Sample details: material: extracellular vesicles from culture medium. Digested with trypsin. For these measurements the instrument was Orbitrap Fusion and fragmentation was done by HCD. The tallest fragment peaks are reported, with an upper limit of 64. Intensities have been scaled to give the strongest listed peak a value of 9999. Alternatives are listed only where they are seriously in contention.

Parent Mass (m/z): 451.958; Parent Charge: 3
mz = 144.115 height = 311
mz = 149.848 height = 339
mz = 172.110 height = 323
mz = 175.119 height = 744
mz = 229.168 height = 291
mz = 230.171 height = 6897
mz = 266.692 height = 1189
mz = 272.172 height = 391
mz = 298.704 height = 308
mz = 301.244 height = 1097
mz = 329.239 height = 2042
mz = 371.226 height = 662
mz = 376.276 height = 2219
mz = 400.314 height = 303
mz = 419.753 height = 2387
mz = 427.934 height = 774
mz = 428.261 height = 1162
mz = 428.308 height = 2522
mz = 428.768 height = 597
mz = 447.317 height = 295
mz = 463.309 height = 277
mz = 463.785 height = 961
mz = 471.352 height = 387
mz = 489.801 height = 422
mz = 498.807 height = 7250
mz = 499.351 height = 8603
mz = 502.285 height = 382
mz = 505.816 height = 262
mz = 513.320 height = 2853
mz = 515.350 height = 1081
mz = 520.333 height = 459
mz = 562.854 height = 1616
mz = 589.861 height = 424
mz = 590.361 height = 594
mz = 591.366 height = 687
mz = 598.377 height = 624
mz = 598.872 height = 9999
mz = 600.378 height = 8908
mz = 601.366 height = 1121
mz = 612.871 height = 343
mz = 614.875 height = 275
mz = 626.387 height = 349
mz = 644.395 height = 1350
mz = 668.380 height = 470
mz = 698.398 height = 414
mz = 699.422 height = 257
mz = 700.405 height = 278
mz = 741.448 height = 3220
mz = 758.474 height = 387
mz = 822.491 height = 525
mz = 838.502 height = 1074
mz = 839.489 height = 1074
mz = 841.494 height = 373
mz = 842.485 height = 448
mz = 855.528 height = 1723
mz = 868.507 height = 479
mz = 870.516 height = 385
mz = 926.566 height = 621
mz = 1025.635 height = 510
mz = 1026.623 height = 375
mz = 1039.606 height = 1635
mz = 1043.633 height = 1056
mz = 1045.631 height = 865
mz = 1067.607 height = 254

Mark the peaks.
230.17 is tag ion, 266.69 is y2^2, 301.24 is a1, 329.24 is b1, 371.23 is y4-NH3^2, 376.28 is y1, 400.31 is a2, 419.75 is y5-NH3^2, 428.31 is b2, 463.79 is y6^2, 471.35 is a3, 489.80 is b7^2, 513.32 is y7^2, 515.35 is y2-NH3, 644.40 is y3-NH3, 741.45 is y4-NH3, 758.47 is y4, 822.49 is b6, 838.50 is y5-NH3, 855.53 is y5, 926.57 is y6, 1025.64 is y7

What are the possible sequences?
- [+229.1629]-VVAPPERK[+229.1629] (0.99)